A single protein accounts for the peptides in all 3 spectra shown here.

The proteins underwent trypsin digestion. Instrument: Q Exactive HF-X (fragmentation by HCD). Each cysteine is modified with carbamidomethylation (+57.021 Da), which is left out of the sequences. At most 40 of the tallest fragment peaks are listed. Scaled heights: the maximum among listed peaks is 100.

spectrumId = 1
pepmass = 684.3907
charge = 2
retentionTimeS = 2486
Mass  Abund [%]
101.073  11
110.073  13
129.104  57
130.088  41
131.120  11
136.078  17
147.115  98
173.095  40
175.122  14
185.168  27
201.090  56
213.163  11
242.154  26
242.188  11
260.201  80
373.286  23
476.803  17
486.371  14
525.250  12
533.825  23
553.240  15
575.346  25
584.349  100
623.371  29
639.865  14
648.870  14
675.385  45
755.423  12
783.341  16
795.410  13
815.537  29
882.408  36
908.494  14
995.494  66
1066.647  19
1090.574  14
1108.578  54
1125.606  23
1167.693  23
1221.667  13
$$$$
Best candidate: AETGGHTEVLLLK
Assignment confidence: very high, 99%
Close rivals: none
Labelled peaks: y1 147.115; y2 260.201; y3 373.286; y4 486.371; y7 815.537; y8 2+ 476.803; y10 1066.647; y10 2+ 533.825; y11 1167.693; y11 2+ 584.349; y12 2+ 648.870; b2 201.090; b6 553.240; b8 783.341; b9 882.408; b10 995.494; b11 1108.578; b12 1221.667; y1-H2O 129.104; y1-NH3 130.088; y2-H2O 242.188; y11-H2O 2+ 575.346; y12-H2O 2+ 639.865; b11-H2O 1090.574; a2 173.095; a6 525.250; precursor-H2O 2+ 675.385; int(VL-CO) 185.168; int(VL) 213.163; H immonium 110.073

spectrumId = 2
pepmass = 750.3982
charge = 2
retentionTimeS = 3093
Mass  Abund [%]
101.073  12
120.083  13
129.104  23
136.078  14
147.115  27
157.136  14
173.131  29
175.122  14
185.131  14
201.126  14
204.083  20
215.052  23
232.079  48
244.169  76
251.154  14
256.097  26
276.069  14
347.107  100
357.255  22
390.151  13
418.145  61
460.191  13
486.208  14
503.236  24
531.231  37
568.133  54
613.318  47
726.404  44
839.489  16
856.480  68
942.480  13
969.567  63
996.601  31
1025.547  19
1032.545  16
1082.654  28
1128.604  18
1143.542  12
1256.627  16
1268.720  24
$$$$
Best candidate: ACDALITNFHLPK
Assignment confidence: very high, 99%
Close rivals: none
Labelled peaks: y1 147.115; y2 244.169; y3 357.255; y7 856.480; y8 969.567; y9 1082.654; y11 1268.720; b2 232.079; b3 347.107; b4 418.145; b5 531.231; b10 1143.542; b11 1256.627; y1-H2O 129.104; a2 204.083; a4 390.151; a5 503.236; int(AL-CO) 157.136; int(AL) 185.131; int(HL) 251.154; int(CD) 276.069; int(CDAL) 460.191; F immonium 120.083

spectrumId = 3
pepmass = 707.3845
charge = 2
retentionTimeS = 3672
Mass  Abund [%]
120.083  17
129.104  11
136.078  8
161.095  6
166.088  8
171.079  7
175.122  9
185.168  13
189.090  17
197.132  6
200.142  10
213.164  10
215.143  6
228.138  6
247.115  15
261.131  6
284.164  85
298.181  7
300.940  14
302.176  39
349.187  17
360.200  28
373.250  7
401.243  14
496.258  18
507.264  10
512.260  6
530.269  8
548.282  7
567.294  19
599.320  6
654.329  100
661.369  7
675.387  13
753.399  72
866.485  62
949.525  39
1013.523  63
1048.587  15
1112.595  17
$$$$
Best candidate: STLVM[Oxidation]LVSAFSSR
Assignment confidence: very high, 99%
Close rivals: none
Labelled peaks: y1 175.122; y3 349.187; y4 496.258; y5 567.294; y6 654.329; y7 753.399; y8 866.485; y9 1013.523; y9 2+ 507.264; y10 1112.595; b2 189.090; b3 302.176; b4 401.243; b5 548.282; b6 661.369; y9-CH4SO 949.525; y10-CH4SO 1048.587; b2-H2O 171.079; b3-H2O 284.164; b5-H2O 530.269; a2 161.095; a4 373.250; precursor-CH4SO 2+ 675.387; int(LV-CO) 185.168; int(TL-H2O) 197.132; int(LV) 213.164; int(TL) 215.143; int(VM[Oxidation]) 247.115; int(M[Oxidation]L) 261.131; int(LVM[Oxidation]) 360.200; F immonium 120.083

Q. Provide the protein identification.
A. S-adenosylmethionine:tRNA ribosyltransferase-isomerase (queA, A0A1D2KIQ1, Brochothrix thermosphacta).

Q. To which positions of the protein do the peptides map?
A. AETGGHTEVLLLK (73-85), ACDALITNFHLPK (290-302), STLVMLVSAFSSR (303-315).

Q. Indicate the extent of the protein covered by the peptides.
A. 11% of the protein: 39 of 343 residues.